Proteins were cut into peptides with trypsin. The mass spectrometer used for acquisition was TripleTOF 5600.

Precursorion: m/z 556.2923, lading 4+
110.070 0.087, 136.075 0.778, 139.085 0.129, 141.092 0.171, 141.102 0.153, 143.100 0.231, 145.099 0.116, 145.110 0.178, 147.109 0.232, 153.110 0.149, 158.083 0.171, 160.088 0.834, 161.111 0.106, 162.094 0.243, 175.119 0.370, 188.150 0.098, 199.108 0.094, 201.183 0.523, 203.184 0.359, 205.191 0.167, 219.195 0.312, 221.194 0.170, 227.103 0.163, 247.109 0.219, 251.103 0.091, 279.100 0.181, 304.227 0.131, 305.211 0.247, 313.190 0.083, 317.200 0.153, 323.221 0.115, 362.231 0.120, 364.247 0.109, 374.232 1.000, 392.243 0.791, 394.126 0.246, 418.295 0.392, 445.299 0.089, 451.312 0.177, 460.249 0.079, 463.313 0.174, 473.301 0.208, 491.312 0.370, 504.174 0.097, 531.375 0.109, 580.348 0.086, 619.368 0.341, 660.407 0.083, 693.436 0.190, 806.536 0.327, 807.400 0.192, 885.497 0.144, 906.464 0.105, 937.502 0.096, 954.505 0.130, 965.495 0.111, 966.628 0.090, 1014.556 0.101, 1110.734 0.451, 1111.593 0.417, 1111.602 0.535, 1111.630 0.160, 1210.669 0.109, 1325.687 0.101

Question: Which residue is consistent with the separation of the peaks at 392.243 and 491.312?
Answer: The residue matching the gap of 99.069 is valine (V), residue mass 99.068.

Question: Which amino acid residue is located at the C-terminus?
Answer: Residue: arginine (R).

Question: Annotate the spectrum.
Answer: y1 175.119, y4 885.497, y5 1014.556, y6 1111.602, y7 1210.669, y8 1325.687, b1 392.243, b2 491.312, b3 619.368, b2-H2O 473.301, a1 364.247, a2 463.313, Y immonium 136.075, intact tag 305.211

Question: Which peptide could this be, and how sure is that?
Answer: [iTRAQ8plex]-SVQYDDVPEYK[iTRAQ8plex]DR - high, 99%

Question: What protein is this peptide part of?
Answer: CD166 antigen (Alcam, Q61490), residues 77 to 89.

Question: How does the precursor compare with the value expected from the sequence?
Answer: Since the calculated m/z is 556.2942, the error works out to -3.4 ppm.